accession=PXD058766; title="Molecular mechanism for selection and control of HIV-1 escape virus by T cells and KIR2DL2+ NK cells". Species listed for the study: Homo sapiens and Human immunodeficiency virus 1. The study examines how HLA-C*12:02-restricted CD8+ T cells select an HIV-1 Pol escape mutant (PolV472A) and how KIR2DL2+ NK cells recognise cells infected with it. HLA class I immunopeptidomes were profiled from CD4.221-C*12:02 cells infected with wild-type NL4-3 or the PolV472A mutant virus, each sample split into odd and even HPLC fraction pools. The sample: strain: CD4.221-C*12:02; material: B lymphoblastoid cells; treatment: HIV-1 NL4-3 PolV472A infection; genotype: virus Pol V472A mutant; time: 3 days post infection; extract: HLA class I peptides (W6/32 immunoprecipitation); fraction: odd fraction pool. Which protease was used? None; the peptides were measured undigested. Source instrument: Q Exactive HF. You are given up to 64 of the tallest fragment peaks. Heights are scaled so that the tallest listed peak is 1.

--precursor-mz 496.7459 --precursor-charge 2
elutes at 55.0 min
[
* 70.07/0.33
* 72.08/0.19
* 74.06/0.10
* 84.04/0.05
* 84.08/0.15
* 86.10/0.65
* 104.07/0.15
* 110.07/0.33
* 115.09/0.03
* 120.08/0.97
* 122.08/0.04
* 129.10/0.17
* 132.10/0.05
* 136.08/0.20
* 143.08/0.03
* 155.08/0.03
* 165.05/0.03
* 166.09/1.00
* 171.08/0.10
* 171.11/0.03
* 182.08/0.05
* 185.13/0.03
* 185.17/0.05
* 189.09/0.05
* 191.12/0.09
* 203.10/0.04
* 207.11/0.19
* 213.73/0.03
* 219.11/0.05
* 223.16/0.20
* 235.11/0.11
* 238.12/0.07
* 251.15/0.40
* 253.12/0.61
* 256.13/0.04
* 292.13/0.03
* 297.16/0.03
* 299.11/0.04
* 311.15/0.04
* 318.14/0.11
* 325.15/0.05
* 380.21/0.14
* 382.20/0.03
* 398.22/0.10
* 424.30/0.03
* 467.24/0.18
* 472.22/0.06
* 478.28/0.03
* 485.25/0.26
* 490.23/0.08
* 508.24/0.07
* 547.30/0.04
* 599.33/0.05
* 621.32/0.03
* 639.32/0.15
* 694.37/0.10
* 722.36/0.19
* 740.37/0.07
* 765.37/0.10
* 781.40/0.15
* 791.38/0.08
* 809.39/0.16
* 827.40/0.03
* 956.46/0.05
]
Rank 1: HLFSPGTSF (confidence 0.99)
Order taken from the database: H1-L2, P5-G6
Ions assigned:
- 70.07: Imm-P
- 74.06: Imm-T
- 86.10: Imm-L/I
- 110.07: Imm-H
- 120.08: Imm-F
- 155.08: int. PG
- 166.09: y1
- 171.08: int. TS-H2O
- 189.09: int. TS
- 223.16: a2
- 235.11: y2-H2O
- 238.12: int. PGT-H2O
- 251.15: b2
- 253.12: y2
- 256.13: int. PGT
- 380.21: b3-H2O
- 398.22: b3
- 467.24: b4-H2O
- 485.25: b4
- 490.23: y5-H2O
- 508.24: y5
- 621.32: b6-H2O
- 639.32: b6
- 722.36: b7-H2O
- 740.37: b7
- 809.39: b8-H2O
- 827.40: b8